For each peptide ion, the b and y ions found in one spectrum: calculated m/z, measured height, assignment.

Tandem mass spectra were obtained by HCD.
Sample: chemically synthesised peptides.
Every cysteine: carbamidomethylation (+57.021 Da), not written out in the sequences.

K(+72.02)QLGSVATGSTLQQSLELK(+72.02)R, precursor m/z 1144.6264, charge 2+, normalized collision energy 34
175.119	76	y1
329.182	94	b2
375.235	81	y2
442.266	41	b3
488.319	20	y3
617.362	21	y4
817.478	32	y6
945.536	15	y7
1073.595	39	y8
1186.679	13	y9
1374.759	32	y11
1431.780	93	y12
1532.828	63	y13
1603.865	100	y14
1702.933	23	y15
1789.965	13	y16
1846.987	44	y17
1960.071	18	y18

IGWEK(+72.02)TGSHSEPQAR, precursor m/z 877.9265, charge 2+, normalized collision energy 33
171.113	4	b2
175.119	22	y1
246.156	6	y2
357.192	13	b3
374.215	2	y3
412.704	3	y7²⁺
471.267	79	y4
484.731	3	y9²⁺
486.235	13	b4
535.255	9	y10²⁺
600.310	20	y5
635.313	22	y11²⁺
686.351	3	b5
687.342	43	y6
691.323	3	b12²⁺
699.834	15	y12²⁺
792.874	23	y13²⁺
821.384	19	y14²⁺
824.401	33	y7
844.420	3	b7
911.433	21	y8
968.454	85	y9
1068.511	8	b9
1069.502	100	y10
1155.543	7	b10
1269.618	43	y11
1284.585	13	b11
1398.661	26	y12
1580.734	3	b14
1641.762	3	y14

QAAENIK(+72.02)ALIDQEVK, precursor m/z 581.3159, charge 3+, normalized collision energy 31
147.113	27	y1
200.103	8	b2
246.181	18	y2
271.140	9	b3
366.200	4	y6²⁺
375.224	8	y3
400.183	18	b4
414.217	26	b7²⁺
422.742	1	y7²⁺
449.735	8	b8²⁺
458.261	3	y8²⁺
503.282	28	y4
514.226	22	b5
558.319	5	y9²⁺
614.861	2	y10²⁺
618.309	60	y5
627.310	48	b6
731.393	71	y6
748.883	1	b13²⁺
807.441	1	y14²⁺
827.426	7	b7
844.477	54	y7
898.463	12	b8
915.515	100	y8
1011.547	1	b9
1115.631	15	y9
1124.631	1	b10
1239.658	1	b11
1367.717	1	b12

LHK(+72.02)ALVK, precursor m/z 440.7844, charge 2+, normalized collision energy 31
147.113	88	y1
246.181	18	y2
251.150	44	b2
261.655	1	b4²⁺
318.197	3	b5²⁺
359.265	3	y3
384.242	100	y6²⁺
430.302	8	y4
451.266	17	b3
522.303	33	b4
630.419	61	y5
635.388	17	b5
734.456	4	b6
767.477	14	y6